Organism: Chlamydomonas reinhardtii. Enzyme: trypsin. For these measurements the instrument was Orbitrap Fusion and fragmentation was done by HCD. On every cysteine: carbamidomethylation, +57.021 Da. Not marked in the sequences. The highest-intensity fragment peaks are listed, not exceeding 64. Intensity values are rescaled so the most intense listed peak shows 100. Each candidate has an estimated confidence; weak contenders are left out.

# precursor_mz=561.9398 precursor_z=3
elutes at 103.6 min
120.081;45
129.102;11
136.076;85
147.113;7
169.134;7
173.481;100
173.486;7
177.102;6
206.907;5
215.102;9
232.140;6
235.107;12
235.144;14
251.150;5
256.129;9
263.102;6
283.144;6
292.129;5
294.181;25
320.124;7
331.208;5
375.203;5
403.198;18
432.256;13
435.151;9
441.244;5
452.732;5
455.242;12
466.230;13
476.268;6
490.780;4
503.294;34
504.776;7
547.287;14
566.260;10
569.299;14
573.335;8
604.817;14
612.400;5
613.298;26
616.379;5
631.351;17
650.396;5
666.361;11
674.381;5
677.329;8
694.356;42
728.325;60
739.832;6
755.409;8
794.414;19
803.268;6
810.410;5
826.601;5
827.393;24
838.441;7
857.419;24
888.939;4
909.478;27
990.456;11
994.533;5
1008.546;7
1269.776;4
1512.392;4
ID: KYPSAFYVDFGDFK
Assignment confidence: 0.99
Modified residues: none; Elemental formula: C83H110N16O22; Monoisotopic mass: 1682.7981 Da; Explained intensity: 53%; Bonds covered: 8 of 13; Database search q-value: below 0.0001; Protein: DUF2470 domain-containing protein (CHLRE_02g098250v5, A8I247); Taxon: Chlamydomonas reinhardtii
Interpreted peaks: 120.081 (immonium F); 129.102 (y_1-H2O+); 136.076 (immonium Y); 147.113 (y_1+); 215.102 (VD internal); 235.107 (DF-CO internal); 256.129 (PSA internal); 263.102 (DF internal); 294.181 (y_2+); 320.124 (DFG internal); 403.198 (PSAF internal); 435.151 (DFGD internal); 466.230 (y_4+); 547.287 (b_5+); 566.260 (PSAFY internal); 613.298 (y_5+); 666.361 (a_6+); 677.329 (b_6-NH3+); 694.356 (b_6+); 728.325 (y_6+); 827.393 (y_7+); 857.419 (b_7+); 990.456 (y_8+)